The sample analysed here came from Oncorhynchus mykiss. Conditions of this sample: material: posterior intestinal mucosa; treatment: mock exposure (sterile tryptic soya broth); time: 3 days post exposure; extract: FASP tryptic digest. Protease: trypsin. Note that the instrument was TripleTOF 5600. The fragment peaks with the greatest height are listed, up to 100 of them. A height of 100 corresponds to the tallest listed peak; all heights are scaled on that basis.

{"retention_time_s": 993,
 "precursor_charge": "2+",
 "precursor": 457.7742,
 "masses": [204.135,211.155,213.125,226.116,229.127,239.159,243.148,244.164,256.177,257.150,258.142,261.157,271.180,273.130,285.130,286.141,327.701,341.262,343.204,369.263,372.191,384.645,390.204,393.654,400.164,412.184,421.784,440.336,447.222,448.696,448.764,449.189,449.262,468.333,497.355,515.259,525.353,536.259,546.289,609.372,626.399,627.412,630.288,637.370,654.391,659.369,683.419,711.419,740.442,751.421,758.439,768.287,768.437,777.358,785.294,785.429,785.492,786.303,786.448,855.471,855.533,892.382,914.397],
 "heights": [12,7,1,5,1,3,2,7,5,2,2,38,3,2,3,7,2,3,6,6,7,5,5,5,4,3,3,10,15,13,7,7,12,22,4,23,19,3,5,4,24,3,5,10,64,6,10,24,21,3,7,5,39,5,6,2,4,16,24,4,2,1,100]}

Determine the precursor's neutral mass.
913.534 Da, the result of (m/z minus 1.00728) times 2.

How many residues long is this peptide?
9 amino acid residues.

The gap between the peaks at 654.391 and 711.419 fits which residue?
Here the gap is 57.028, a match for glycine (G) with its residue mass of 57.021.

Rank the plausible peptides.
RVLVGEGGK [0.99]

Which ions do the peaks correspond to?
m/z 204.135: y2
m/z 243.148: y3-H2O
m/z 256.177: b2
m/z 261.157: y3
m/z 286.141: internal-VGE
m/z 327.701: b6++
m/z 341.262: a3
m/z 369.263: b3
m/z 372.191: y4-H2O
m/z 390.204: y4
m/z 440.336: a4
m/z 447.222: y5
m/z 448.764: parent-H2O++
m/z 449.262: parent-NH3++
m/z 468.333: b4
m/z 497.355: a5
m/z 525.353: b5
m/z 546.289: y6
m/z 626.399: a6
m/z 637.370: b6-NH3
m/z 654.391: b6
m/z 659.369: y7
m/z 683.419: a7
m/z 711.419: b7
m/z 740.442: y8-H2O
m/z 751.421: b8-NH3
m/z 758.439: y8
m/z 768.437: b8

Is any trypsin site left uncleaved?
1 in total, after R1.